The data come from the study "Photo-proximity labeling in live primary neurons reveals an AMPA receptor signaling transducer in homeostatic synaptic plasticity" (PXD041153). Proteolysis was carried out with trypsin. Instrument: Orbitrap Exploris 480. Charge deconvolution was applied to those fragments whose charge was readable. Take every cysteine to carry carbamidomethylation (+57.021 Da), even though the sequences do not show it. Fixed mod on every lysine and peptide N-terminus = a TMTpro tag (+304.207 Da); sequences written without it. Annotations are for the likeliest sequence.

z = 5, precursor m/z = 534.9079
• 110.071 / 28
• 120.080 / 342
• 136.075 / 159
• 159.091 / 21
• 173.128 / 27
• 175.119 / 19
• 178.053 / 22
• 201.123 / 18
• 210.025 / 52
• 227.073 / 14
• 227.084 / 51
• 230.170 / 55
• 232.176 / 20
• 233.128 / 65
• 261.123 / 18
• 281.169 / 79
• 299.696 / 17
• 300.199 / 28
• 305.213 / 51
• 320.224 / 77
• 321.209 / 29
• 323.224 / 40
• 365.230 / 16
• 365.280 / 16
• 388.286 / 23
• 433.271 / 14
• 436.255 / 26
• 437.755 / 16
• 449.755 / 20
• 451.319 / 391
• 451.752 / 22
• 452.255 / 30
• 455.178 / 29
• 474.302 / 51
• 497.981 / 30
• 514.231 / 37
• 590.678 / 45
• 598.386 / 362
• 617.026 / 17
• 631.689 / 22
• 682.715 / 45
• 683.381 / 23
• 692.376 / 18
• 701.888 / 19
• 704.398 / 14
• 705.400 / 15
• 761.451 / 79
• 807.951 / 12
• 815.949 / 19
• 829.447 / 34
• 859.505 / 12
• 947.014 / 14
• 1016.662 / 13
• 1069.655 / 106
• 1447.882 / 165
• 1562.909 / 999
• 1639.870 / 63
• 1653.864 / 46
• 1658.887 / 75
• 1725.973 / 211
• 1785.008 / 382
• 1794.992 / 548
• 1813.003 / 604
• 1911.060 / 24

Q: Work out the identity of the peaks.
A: {"451.32": "y1", "598.39": "y2", "299.70": "y2++", "761.45": "y3", "433.27": "b1", "451.75": "b5++", "1447.88": "b7", "1562.91": "b8", "1725.97": "b9", "1813.00": "b10", "1794.99": "b10-H2O", "947.01": "b11-NH3++", "1785.01": "a10", "233.13": "internal PY-CO", "261.12": "internal PY", "120.08": "imm(F)", "136.08": "imm(Y)", "305.21": "cleaved tag"}

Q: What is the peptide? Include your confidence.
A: QRPSEIKDYSPYFK (confidence 0.99)

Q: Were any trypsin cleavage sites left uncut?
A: The count is 1, after K7.

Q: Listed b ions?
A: b1, b5, b7, b8, b9 and b10.

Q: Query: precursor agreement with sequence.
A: theoretical_mz=534.9073; error=+1.2 ppm.